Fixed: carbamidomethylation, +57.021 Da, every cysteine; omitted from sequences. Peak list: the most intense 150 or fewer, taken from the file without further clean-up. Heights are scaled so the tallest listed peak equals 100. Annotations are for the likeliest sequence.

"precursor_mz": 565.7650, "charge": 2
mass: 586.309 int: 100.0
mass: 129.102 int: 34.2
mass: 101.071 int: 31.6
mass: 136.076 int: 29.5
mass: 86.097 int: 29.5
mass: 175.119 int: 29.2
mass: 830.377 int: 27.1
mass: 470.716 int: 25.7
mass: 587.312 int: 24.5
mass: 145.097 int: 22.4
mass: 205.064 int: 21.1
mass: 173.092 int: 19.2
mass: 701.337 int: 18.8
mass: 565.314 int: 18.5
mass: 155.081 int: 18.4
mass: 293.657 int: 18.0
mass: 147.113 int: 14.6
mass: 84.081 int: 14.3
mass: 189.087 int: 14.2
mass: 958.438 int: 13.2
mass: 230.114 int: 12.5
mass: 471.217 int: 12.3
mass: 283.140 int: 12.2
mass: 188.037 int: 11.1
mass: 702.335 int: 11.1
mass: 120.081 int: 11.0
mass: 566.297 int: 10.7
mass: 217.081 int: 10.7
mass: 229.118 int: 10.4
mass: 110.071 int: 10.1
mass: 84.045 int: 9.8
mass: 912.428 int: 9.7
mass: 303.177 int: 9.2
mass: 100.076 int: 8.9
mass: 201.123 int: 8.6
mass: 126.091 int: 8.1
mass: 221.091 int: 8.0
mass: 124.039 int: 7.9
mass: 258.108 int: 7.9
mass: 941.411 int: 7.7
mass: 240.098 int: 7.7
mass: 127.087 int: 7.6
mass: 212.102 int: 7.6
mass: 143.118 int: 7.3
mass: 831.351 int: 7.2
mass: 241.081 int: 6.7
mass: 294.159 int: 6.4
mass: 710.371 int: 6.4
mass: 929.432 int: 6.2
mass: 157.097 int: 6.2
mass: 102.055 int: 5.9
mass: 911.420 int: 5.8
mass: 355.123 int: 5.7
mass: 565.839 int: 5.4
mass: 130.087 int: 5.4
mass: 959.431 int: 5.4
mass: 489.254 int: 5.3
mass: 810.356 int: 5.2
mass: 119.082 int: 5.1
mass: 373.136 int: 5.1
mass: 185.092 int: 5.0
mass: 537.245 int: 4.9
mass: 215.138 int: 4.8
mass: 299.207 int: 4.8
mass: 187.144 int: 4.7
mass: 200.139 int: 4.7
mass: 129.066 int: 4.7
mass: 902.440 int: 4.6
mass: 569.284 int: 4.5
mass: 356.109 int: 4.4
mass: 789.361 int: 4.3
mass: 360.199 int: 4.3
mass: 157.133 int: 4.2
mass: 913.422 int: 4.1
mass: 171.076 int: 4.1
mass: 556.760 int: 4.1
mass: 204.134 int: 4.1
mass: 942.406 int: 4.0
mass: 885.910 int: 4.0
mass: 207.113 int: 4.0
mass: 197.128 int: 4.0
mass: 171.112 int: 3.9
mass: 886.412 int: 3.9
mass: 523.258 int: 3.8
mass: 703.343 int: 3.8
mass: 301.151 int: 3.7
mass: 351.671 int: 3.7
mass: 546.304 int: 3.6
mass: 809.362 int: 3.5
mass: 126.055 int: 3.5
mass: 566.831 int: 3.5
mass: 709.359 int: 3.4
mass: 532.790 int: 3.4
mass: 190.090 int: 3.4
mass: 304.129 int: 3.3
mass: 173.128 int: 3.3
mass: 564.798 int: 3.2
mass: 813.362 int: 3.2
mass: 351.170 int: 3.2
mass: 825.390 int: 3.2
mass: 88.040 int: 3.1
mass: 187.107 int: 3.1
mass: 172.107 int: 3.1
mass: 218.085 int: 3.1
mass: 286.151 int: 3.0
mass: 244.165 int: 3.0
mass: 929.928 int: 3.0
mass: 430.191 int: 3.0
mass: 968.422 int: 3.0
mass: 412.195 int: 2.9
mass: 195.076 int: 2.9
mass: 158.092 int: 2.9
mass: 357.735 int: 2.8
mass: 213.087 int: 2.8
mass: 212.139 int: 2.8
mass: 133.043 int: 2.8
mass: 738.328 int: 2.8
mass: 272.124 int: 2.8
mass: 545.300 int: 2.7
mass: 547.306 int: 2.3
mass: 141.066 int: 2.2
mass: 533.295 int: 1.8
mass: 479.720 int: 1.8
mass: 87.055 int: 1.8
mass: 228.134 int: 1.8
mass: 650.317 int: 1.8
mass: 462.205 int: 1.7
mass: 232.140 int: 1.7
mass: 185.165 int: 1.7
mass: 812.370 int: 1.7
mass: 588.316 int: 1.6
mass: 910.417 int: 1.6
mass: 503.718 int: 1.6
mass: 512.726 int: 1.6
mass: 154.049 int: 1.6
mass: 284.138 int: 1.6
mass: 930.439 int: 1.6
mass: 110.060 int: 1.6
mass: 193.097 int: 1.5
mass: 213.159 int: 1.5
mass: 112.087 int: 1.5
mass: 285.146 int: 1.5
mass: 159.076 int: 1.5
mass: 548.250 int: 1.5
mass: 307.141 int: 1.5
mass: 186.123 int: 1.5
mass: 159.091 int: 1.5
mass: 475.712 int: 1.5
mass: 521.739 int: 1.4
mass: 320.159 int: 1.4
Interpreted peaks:
- y1, 175.119
- y2, 303.177
- y3, 489.254
- y4, 586.309
- y4^2, 293.657
- y5, 701.337
- y5^2, 351.170
- y6, 830.377
- y7, 958.438
- y7^2, 479.720
- b2, 173.092
- b3, 301.151
- b4, 430.191
- y1-NH3, 158.092
- y2-NH3, 286.151
- y4-NH3, 569.284
- y4-NH3^2, 285.146
- y6-H2O, 812.370
- y7-NH3, 941.411
- y7-H2O^2, 470.716
- y8-NH3^2, 521.739
- b2-H2O, 155.081
- b3-H2O, 283.140
- a2, 145.097
- parent-H2O^2, 556.760
- internal QED-H2O, 355.123
- internal QED, 373.136
- internal PWQ, 412.195
- immonium E-H2O, 84.045
- immonium D, 88.040
- immonium Q, 101.071
- immonium E, 102.055
- immonium R-NH3, 112.087
- immonium W, 159.091
- y4^2 isotope, 294.159
- y7-H2O^2 isotope, 471.217
- y4 isotope, 587.312
- y4 2nd isotope, 588.316
- y5 isotope, 702.335
- y5 2nd isotope, 703.343
- y7-NH3 isotope, 942.406
Hits:
1. ATQEDPWQR, probability 99%
Modifications: none | Explained intensity: 44% | Cleavages seen: 7 of 8 | Residues whose order the peaks leave open: A1-T2

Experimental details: Proteolysis: trypsin.